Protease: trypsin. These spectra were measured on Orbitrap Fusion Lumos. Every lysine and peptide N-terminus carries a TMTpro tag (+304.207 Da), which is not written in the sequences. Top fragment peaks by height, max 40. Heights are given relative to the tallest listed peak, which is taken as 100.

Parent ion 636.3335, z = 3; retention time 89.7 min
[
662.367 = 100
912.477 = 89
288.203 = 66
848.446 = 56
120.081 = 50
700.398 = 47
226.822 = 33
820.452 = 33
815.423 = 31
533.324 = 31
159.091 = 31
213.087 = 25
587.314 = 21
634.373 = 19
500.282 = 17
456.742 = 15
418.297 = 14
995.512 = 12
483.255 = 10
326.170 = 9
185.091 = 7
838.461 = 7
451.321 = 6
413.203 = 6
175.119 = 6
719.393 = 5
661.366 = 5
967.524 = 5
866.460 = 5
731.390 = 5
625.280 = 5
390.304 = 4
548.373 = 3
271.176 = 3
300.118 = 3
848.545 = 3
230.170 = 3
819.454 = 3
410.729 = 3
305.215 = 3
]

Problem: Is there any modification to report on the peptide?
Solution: No, there is none to report.

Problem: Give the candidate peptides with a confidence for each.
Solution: IDEWFPDLSPDLR, 0.99

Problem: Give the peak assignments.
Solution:
mz,ion
120.081,Imm-F
159.091,Imm-W
175.119,y1
185.091,internal SP
213.087,internal PD
271.176,y2-NH3
288.203,y2
300.118,internal SPD
305.215,whole tag
326.170,internal PDL
390.304,a1
413.203,internal PDLS
418.297,b1
456.742,y8^2
483.255,y4-NH3
500.282,y4
533.324,b2
587.314,y5
625.280,internal PDLSPD
634.373,a3
662.367,b3
700.398,y6
815.423,y7
820.452,a4
848.446,b4
912.477,y8
967.524,a5
995.512,b5